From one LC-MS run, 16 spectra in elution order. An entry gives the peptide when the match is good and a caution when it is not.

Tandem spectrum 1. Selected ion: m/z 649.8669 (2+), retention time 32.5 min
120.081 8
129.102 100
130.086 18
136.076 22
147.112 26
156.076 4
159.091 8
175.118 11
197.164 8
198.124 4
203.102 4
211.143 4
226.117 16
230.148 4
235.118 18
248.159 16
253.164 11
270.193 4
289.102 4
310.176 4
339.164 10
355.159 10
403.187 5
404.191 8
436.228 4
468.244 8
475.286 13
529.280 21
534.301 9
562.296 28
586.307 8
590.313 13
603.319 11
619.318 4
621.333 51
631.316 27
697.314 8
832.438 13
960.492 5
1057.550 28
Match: KIPQELN[Deamidated]NITK
Assignment confidence: firm, 98%
Could also be: none in contention
Calculated monoisotopic mass: 1297.7242 Da
Precursor error: -3.8 ppm
Backbone bonds with an ion: 7 of 10
Organism: Mus musculus
Stretches of unproven order: K1-I2, E5-L6, N8-I9
Fragment annotation: 147.112 y1+; 248.159 y2+; 475.286 y4+; 590.313 y5+; 832.438 y7+; 960.492 y8+; 1057.550 y9+; 529.280 y9++; 129.102 y1-H2O+; 130.086 y1-NH3+; 230.148 y2-H2O+; 355.159 int PQE; 468.244 int IPQE; 697.314 int PQELN[Deamidated]N

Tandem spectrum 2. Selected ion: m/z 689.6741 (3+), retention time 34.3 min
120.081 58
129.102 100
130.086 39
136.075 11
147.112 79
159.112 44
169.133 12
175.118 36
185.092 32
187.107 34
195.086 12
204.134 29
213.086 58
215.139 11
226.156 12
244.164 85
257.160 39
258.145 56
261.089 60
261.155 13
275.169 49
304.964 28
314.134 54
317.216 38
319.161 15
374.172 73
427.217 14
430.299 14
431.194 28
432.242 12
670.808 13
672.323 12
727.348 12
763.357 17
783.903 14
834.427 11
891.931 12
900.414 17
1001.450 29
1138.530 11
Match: VSPDTLLTTHTHSAGSADQK as its M+1 isotope
Assignment confidence: firm, 99%
Could also be: none in contention
Calculated monoisotopic mass: 2065.0076 Da
Backbone bonds with an ion: 12 of 19
Organism: Mus musculus
Stretches of unproven order: V1-S2, S13-D18
Fragment annotation: 147.112 y1+; 275.169 y2+; 763.357 y8+; 900.414 y9+; 1001.450 y10+; 1138.530 y11+; 670.808 y13++; 727.348 y14++; 783.903 y15++; 834.427 y16++; 891.931 y17++; 187.107 b2+; 129.102 y1-H2O+; 130.086 y1-NH3+; 257.160 y2-H2O+; 258.145 y2-NH3+; 159.112 a2+; 314.134 int PDT; 427.217 int PDTL

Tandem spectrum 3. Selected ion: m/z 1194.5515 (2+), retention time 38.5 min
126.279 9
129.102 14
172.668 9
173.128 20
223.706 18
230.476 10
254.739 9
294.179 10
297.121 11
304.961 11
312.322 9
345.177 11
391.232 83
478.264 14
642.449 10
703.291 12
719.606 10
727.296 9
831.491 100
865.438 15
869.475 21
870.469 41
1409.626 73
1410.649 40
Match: SISGTSTSEKPNSMDTANTSPFK as its M+1 isotope
Assignment confidence: good, 90%
Could also be: none in contention
Calculated monoisotopic mass: 2386.0958 Da
Backbone bonds with an ion: 6 of 22
Organism: Mus musculus
Stretches of unproven order: S1-G4, T5-K10, P11-D15, T16-T19, F22-K23
Fragment annotation: 294.179 y2+; 391.232 y3+; 478.264 y4+; 865.438 y8+; 1409.626 y13+; 345.177 b4+; 129.102 y1-H2O+; 173.128 a2+

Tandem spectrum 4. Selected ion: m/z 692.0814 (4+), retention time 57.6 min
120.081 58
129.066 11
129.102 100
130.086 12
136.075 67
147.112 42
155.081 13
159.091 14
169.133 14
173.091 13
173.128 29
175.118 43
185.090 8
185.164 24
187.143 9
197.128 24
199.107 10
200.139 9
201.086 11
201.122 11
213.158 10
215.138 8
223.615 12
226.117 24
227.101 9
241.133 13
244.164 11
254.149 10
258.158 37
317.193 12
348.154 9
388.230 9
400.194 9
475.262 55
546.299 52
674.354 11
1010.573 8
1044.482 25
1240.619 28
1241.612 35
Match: ATGPVLTVGEGYGYGHDSELSQASAAAR as its M+1 isotope
Assignment confidence: good, 90%
Could also be: none in contention
Calculated monoisotopic mass: 2763.3100 Da
Backbone bonds with an ion: 7 of 27
Stretches of unproven order: A1-T2, G3-S21
Fragment annotation: 175.118 y1+; 317.193 y3+; 388.230 y4+; 475.262 y5+; 546.299 y6+; 674.354 y7+; 173.091 b2+; 155.081 b2-H2O+; 254.149 int GPV; 136.075 immonium Y

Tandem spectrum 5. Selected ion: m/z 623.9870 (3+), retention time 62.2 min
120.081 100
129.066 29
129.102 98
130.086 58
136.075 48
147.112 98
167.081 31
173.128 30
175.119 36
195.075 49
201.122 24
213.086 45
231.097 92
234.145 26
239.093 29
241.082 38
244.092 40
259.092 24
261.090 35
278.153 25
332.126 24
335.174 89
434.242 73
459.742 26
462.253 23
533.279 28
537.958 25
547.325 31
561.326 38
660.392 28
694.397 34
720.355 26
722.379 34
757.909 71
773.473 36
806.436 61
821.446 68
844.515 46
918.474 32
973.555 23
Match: EEPPRPLQN[Deamidated]NFIVGMK
Assignment confidence: tentative, 55%
Could also be: EEPPRPLQNN[Deamidated]FIVGMK (speculative, 35%); EEPPRPLQ[Deamidated]NNFIVGMK (speculative, 5%)
Organism: Mus musculus
Fragment annotation (first sequence): 147.112 y1+; 278.153 y2+; 335.174 y3+; 434.242 y4+; 547.325 y5+; 694.397 y6+; 757.909 y13++; 806.436 y14++; 537.958 y14+++; 259.092 b2+; 129.102 y1-H2O+; 130.086 y1-NH3+; 241.082 b2-H2O+; 231.097 a2+; 244.092 int QN[Deamidated]; 120.081 immonium F

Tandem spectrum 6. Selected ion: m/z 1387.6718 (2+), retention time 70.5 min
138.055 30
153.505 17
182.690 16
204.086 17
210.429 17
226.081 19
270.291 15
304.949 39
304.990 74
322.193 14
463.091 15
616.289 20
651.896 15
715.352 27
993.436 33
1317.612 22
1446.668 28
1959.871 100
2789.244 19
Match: VTSAEQVVPSLDTPEGAVPC[Carbamidomethyl]ETPSFR as its M+1 isotope
Assignment confidence: tentative, 60%
Could also be: something unlisted (tentative, 40%)
Fragment annotation: 322.193 y2+; 993.436 y8+; 1446.668 y13+; 1959.871 y18+; 616.289 b6+; 715.352 b7+

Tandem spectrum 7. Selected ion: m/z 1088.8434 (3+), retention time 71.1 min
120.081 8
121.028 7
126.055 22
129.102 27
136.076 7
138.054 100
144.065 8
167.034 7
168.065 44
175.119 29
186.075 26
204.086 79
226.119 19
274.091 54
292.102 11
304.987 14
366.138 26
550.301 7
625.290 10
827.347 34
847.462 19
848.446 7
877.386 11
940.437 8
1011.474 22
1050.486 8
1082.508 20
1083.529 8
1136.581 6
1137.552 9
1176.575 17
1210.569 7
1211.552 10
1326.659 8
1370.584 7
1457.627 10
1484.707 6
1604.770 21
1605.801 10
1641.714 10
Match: LKDLPMSPDLESPSPQASC[Carbamidomethyl]QAAISDFSTDR as its M+1 isotope
Assignment confidence: good, 90%
Could also be: none in contention
Calculated monoisotopic mass: 3262.5122 Da
Backbone bonds with an ion: 11 of 29
Organism: Mus musculus
Stretches of unproven order: L1-S12, P13-S14, P15-A17, S24-D25, F26-D29
Fragment annotation: 175.119 y1+; 625.290 y5+; 827.347 y7+; 940.437 y8+; 1011.474 y9+; 1082.508 y10+; 1210.569 y11+; 1370.584 y12+; 1457.627 y13+; 877.386 y16++; 1326.659 b12+; 120.081 immonium F

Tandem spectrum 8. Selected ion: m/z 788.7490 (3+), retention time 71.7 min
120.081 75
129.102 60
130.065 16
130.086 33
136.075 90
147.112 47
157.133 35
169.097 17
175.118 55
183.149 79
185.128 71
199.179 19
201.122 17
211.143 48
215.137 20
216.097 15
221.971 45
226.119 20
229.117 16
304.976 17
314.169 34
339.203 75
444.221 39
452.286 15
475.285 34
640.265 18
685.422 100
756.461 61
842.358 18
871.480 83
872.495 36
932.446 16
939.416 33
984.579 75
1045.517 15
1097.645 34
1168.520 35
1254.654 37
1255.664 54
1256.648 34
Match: LAEPQNQGN[Deamidated]SQVLLDAPIQLSK
Assignment confidence: tentative, 40%
Could also be: LAEPQN[Deamidated]QGNSQVLLDAPIQLSK (tentative, 40%); something unlisted (speculative, 20%)
Fragment annotation (first sequence): 147.112 y1+; 475.285 y4+; 685.422 y6+; 756.461 y7+; 871.480 y8+; 984.579 y9+; 1097.645 y10+; 185.128 b2+; 314.169 b3+; 1168.520 b11+; 129.102 y1-H2O+; 130.086 y1-NH3+; 157.133 a2+; 339.203 int PIQ; 452.286 int PIQL; 640.265 int PQNQGN[Deamidated]

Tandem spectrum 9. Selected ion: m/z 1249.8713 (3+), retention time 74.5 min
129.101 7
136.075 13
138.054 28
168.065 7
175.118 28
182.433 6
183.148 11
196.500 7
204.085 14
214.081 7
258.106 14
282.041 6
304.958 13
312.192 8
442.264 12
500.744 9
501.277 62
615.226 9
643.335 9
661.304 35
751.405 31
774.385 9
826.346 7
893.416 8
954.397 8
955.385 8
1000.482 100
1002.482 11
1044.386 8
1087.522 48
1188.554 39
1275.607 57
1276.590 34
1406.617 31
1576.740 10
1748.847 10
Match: GAEQDNPNQYSWGENYAASSGLMSTSPELC[Carbamidomethyl]PTQR as its M+2 isotope
Assignment confidence: good, 85%
Could also be: something unlisted (speculative, 15%)
Calculated monoisotopic mass: 3744.6057 Da
Backbone bonds with an ion: 14 of 33
Organism: Mus musculus
Stretches of unproven order: G1-E3, Q4-N6, P7-N8, Y10-S20, G21-L22, P27-E28, P31-Q33
Fragment annotation: 175.118 y1+; 501.277 y4+; 661.304 y5+; 774.385 y6+; 1000.482 y8+; 500.744 y8++; 1087.522 y9+; 1188.554 y10+; 1275.607 y11+; 1406.617 y12+; 1576.740 y14+; 258.106 b3+; 615.226 b6+; 826.346 b8+; 954.397 b9+; 136.075 immonium Y

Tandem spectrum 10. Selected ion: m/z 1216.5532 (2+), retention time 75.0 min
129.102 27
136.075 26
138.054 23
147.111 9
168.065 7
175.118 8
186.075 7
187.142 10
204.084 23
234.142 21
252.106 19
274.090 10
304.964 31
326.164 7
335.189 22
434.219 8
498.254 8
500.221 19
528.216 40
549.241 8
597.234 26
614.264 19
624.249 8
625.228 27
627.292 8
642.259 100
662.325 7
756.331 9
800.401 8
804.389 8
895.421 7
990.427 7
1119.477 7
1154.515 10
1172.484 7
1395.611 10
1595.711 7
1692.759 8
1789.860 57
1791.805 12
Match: FGGEHNPPSIYLEAYEEYTSK as its M+1 isotope
Assignment confidence: firm, 99%
Could also be: none in contention
Calculated monoisotopic mass: 2430.1016 Da
Backbone bonds with an ion: 13 of 20
Organism: Mus musculus
Stretches of unproven order: F1-H5, S9-I10, Y11-L12, A14-Y15
Fragment annotation: 147.111 y1+; 234.142 y2+; 335.189 y3+; 498.254 y4+; 627.292 y5+; 756.331 y6+; 990.427 y8+; 1119.477 y9+; 1395.611 y11+; 1595.711 y13+; 1692.759 y14+; 1789.860 y15+; 895.421 y15++; 528.216 b5+; 642.259 b6+; 129.102 y1-H2O+; 624.249 b6-H2O+; 625.228 b6-NH3+; 500.221 a5+; 614.264 a6+; 252.106 int HN; 136.075 immonium Y

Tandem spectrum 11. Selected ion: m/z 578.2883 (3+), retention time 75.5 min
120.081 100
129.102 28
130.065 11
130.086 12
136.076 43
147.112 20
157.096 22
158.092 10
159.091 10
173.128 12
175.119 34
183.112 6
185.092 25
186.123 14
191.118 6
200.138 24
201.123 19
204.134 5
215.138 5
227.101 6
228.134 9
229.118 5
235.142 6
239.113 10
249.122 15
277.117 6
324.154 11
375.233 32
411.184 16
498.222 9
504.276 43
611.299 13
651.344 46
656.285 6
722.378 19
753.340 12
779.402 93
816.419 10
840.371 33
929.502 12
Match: SPPESLNDLGAFESLR as its M+1 isotope
Assignment confidence: firm, 99%
Could also be: none in contention
Calculated monoisotopic mass: 1730.8475 Da
Backbone bonds with an ion: 11 of 15
Organism: Mus musculus
Stretches of unproven order: S1-P2, P3-E4, N7-D8, S14-L15
Fragment annotation: 175.119 y1+; 375.233 y3+; 504.276 y4+; 651.344 y5+; 722.378 y6+; 779.402 y7+; 185.092 b2+; 411.184 b4+; 498.222 b5+; 611.299 b6+; 840.371 b8+; 158.092 y1-NH3+; 157.096 a2+; 173.128 int SL-CO; 183.112 int SL-H2O; 200.138 int LN-CO; 201.123 int SL; 227.101 int PE; 228.134 int LN; 229.118 int DL; 249.122 int FE-CO; 277.117 int FE; 324.154 int PPE; 656.285 int PESLND; 120.081 immonium F

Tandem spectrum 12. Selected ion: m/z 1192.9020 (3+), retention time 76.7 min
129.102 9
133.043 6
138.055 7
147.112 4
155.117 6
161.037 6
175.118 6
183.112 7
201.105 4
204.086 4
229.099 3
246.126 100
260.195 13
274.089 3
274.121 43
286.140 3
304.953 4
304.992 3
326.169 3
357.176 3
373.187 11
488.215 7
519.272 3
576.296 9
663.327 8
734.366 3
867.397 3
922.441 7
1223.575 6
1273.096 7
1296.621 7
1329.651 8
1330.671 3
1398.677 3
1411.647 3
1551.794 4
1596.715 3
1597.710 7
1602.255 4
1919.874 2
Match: C[Carbamidomethyl]IVDNDSLLVNELGLAN[Deamidated]HGQDSSSLSTASGGSDLK as its M+2 isotope
Assignment confidence: tentative, 40%
Could also be: C[Carbamidomethyl]IVDNDSLLVN[Deamidated]ELGLANHGQDSSSLSTASGGSDLK as its M+2 isotope (speculative, 25%); C[Carbamidomethyl]IVDNDSLLVNELGLANHGQDSSSLSTASGGSDLK as its M+3 isotope (speculative, 25%); something unlisted (speculative, 10%)
Organism: Mus musculus
Fragment annotation (first sequence): 147.112 y1+; 260.195 y2+; 519.272 y5+; 576.296 y6+; 663.327 y7+; 734.366 y8+; 922.441 y10+; 1296.621 y14+; 1411.647 y15+; 1596.715 y17+; 867.397 y18++; 1223.575 y25++; 1273.096 y26++; 1329.651 y27++; 274.121 b2+; 373.187 b3+; 488.215 b4+; 129.102 y1-H2O+; 133.043 a1+; 246.126 a2+; 357.176 int NEL; 1597.710 y17+ iso1

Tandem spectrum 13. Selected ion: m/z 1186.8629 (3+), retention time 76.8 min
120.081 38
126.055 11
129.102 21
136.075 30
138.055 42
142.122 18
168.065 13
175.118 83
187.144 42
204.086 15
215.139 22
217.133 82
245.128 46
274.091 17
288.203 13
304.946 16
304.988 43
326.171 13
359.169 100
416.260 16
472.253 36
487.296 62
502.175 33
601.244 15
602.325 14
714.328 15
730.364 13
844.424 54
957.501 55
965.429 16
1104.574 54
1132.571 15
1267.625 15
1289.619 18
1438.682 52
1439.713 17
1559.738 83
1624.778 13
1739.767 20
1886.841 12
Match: ITPFNLQEEM[Oxidation]EEGHFDADGNYFLNQDAQIR as its M+1 isotope
Assignment confidence: good, 85%
Could also be: something unlisted (speculative, 15%)
Calculated monoisotopic mass: 3556.5841 Da
Backbone bonds with an ion: 14 of 29
Organism: Mus musculus
Stretches of unproven order: I1-T2, P3-H14, A17-D18, G19-N20, N24-Q25
Fragment annotation: 175.118 y1+; 288.203 y2+; 416.260 y3+; 487.296 y4+; 602.325 y5+; 844.424 y7+; 957.501 y8+; 1104.574 y9+; 1267.625 y10+; 1438.682 y12+; 1624.778 y14+; 1739.767 y15+; 1886.841 y16+; 215.139 b2+; 187.144 a2+; 217.133 int PF-CO; 245.128 int PF; 359.169 int PFN; 472.253 int PFNL; 120.081 immonium F; 136.075 immonium Y

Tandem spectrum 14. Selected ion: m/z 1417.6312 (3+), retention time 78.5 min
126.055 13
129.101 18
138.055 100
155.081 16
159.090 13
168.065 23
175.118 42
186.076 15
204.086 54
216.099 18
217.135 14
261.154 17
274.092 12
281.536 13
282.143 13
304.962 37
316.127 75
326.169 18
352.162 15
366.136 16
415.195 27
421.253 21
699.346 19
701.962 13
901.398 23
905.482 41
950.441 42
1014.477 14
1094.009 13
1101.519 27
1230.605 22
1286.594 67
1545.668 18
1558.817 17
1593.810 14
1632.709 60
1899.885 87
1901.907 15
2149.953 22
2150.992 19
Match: WEVVDDDDAKEIESQGSM[Oxidation]PTTPGISQMGGASLSDYDVFR as its M+2 isotope
Assignment confidence: good, 85%
Could also be: something unlisted (speculative, 15%)
Calculated monoisotopic mass: 4247.8787 Da
Backbone bonds with an ion: 11 of 38
Organism: Mus musculus
Stretches of unproven order: W1-E2, V4-T21, P22-I24, S25-M27, G28-A30, S33-D34, Y35-D36, V37-F38
Fragment annotation: 175.118 y1+; 421.253 y3+; 699.346 y5+; 901.398 y7+; 1014.477 y8+; 1101.519 y9+; 1286.594 y12+; 1632.709 y15+; 1899.885 y18+; 950.441 y18++; 316.127 b2+; 415.195 b3+; 155.081 int PG; 159.090 immonium W

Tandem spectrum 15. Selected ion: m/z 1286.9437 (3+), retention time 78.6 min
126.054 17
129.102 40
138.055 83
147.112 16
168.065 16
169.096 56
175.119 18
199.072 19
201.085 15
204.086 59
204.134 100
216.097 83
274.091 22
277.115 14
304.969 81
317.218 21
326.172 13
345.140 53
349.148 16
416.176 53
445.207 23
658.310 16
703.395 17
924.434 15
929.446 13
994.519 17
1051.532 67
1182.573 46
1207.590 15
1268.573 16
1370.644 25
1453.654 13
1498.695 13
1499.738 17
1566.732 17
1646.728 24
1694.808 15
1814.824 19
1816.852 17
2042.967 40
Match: SQEAIEITSEDHIIQYANPAFESTMGYQSGELIGK as its M+2 isotope
Assignment confidence: good, 90%
Could also be: none in contention
Calculated monoisotopic mass: 3855.8149 Da
Backbone bonds with an ion: 16 of 34
Organism: Mus musculus
Stretches of unproven order: S1-Q2, I5-E6, I7-I13, I14-Q15, A17-N18, P19-E22, S23-T24, Y27-Q28, S29-L32
Fragment annotation: 147.112 y1+; 204.134 y2+; 317.218 y3+; 703.395 y7+; 994.519 y9+; 1051.532 y10+; 1182.573 y11+; 1370.644 y13+; 216.097 b2+; 345.140 b3+; 416.176 b4+; 658.310 b6+; 1453.654 b13+; 1694.808 b15+; 929.446 b16++; 2042.967 b18+; 129.102 y1-H2O+; 199.072 b2-NH3+; 169.096 int PA; 201.085 int EA; 277.115 int FE; 349.148 int YAN; 445.207 int PAFE

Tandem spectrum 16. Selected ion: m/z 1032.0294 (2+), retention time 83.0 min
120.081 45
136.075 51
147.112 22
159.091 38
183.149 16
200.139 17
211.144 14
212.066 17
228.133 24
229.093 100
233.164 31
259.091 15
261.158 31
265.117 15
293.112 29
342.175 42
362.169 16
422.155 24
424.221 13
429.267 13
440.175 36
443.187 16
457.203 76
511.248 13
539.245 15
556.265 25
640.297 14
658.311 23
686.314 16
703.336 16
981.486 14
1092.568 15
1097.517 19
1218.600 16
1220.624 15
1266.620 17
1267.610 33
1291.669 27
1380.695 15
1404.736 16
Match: GASAEELLAQSLSSSLLEEK as its M+1 isotope
Assignment confidence: fair, 70%
Could also be: something unlisted (speculative, 30%)
Fragment annotation: 147.112 y1+; 1092.568 y10+; 1220.624 y11+; 1291.669 y12+; 1404.736 y13+; 658.311 b7+; 640.297 b7-H2O+

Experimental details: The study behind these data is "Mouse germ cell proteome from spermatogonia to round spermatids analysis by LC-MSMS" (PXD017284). The analysed material came from Mus musculus. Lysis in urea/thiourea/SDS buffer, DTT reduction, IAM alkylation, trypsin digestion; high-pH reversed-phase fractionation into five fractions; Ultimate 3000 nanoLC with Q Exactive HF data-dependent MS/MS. Recorded for this sample: material: male germ cells; fraction: fraction 2. Enzyme: trypsin. The mass spectrometer used was Q Exactive HF, with HCD as the fragmentation method.